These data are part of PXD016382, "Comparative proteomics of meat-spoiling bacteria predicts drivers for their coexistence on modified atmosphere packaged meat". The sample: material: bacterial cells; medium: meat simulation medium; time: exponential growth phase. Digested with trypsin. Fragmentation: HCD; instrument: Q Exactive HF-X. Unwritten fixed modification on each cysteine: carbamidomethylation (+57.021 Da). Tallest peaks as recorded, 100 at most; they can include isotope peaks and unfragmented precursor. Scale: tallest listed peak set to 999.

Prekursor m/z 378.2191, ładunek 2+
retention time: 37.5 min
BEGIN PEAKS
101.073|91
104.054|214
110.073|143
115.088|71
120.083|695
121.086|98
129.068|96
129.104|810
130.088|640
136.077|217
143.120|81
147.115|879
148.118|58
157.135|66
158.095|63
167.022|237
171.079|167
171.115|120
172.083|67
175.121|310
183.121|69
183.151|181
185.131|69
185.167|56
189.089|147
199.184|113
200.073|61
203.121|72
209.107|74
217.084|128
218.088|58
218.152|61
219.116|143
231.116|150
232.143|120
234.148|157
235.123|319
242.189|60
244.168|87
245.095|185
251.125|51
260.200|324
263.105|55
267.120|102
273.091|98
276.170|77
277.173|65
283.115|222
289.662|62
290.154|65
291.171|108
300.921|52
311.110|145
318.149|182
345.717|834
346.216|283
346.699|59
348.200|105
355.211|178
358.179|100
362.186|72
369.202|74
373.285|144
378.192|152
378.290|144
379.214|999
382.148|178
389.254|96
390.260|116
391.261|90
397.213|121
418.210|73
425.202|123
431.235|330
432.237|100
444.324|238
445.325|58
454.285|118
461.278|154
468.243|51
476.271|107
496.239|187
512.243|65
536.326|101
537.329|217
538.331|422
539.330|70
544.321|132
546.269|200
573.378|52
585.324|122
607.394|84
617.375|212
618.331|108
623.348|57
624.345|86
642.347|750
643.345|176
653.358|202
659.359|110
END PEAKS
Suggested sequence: IGMVHAK (confidence 0.99)
Molecular formula: C33H58N10O8S
Calculated mass: 754.4160 Da
Backbone bonds with an ion: 6 of 6
Measured neutral mass: 754.424 Da
Ion assignments: y1+ = 147.115 | y2+ = 218.152 | y3+ = 355.211 | y4+ = 454.285 | y5+ = 585.324 | y6+ = 642.347 | b2+ = 171.115 | y1-H2O+ = 129.104 | y1-NH3+ = 130.088 | a2+ = 143.120 | internal-GMVH = 425.202 | imm M = 104.054 | imm H = 110.073 | y1+ 13C = 148.118 | y6+ 13C = 643.345